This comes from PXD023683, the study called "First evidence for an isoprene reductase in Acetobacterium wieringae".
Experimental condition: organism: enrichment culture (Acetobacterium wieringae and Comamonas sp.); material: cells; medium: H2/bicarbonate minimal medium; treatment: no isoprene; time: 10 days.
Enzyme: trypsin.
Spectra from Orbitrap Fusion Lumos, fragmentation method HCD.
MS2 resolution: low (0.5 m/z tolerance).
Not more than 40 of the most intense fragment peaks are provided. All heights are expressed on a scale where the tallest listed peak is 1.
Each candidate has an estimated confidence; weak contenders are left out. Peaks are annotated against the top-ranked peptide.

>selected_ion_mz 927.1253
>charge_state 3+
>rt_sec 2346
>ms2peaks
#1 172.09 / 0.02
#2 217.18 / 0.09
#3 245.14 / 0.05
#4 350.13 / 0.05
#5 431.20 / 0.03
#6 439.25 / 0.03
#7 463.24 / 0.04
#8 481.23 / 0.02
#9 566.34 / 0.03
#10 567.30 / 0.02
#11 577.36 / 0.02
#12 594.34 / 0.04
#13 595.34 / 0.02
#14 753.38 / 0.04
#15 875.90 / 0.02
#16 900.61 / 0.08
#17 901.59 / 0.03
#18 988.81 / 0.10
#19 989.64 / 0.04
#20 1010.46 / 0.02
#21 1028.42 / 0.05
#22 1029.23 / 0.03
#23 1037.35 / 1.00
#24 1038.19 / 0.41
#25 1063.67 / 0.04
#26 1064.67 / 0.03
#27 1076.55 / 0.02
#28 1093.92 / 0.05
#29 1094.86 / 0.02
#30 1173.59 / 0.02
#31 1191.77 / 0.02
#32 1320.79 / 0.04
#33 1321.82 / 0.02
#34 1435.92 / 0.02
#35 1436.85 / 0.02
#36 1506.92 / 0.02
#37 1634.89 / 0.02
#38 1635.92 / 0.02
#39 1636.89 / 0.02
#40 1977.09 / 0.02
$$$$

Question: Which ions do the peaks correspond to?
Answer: y5 at 577.36, y8 +PLI at 900.61, y9 +Y at 1063.67, y10 +K at 1191.77, y11 +E at 1320.79, y12 +D at 1435.92, y13 +A at 1506.92, y14 +Q at 1634.89, y15^2 +D at 875.90, y17^2 +PE at 988.81, y18^2 +P at 1037.35, y19^2 +I at 1093.92, b2 +MI at 245.14, b4 +AD at 431.20, b5 +Y at 594.34, b17 at 1977.09, a2 at 217.18, a5 at 566.34, b5 M+1 at 595.34, y9 M+1 at 1064.67, y11 M+1 at 1321.82, y12 M+1 at 1436.85, y14 M+1 at 1635.92

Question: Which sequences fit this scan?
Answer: MIADYIPPEDQADEKYPLILMTGR (confident)

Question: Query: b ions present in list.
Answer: b2, b4, b5 and b17.

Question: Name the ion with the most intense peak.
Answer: m/z 1037.35 is labelled y18^2, which refers to the last 18 residues (PPEDQADEKYPLILMTGR), charge 2+.